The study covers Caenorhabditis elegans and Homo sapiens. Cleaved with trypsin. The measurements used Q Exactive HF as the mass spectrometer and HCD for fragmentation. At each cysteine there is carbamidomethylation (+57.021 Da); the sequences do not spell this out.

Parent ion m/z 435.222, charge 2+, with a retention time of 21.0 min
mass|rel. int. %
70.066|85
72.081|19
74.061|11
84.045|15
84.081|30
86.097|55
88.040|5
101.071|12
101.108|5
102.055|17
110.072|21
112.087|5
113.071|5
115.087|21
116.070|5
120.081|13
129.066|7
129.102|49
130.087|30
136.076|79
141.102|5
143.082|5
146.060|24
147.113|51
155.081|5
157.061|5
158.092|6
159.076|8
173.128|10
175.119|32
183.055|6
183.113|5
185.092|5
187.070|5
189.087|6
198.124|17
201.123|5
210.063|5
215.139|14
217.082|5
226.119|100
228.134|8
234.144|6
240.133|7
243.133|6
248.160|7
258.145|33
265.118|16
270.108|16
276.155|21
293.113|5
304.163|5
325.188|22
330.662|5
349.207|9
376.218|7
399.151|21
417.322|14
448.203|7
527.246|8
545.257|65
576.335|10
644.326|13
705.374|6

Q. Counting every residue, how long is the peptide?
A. It contains 8 residues.

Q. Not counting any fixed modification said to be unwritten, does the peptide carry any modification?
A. No.

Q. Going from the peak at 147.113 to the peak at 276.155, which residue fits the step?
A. For a gap of 129.042, the match is glutamate (E), with residue mass 129.043.

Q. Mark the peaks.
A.
147.113 → y1
276.155 → y2
448.203 → y4
545.257 → y5
644.326 → y6
226.119 → b2
325.188 → b3
129.102 → y1-H2O
130.087 → y1-NH3
258.145 → y2-H2O
527.246 → y5-H2O
198.124 → a2
155.081 → PG internal
228.134 → QV internal
270.108 → PGD internal
399.151 → PGDE internal
70.066 → P immonium
72.081 → V immonium
84.045 → E-H2O immonium
84.081 → K-NH3 immonium
88.040 → D immonium
101.071 → Q immonium
101.108 → K immonium
102.055 → E immonium

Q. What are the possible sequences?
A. PQVPGDEK
ID confidence: very strong, 99%

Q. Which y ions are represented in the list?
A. y1, y2, y4, y5 and y6.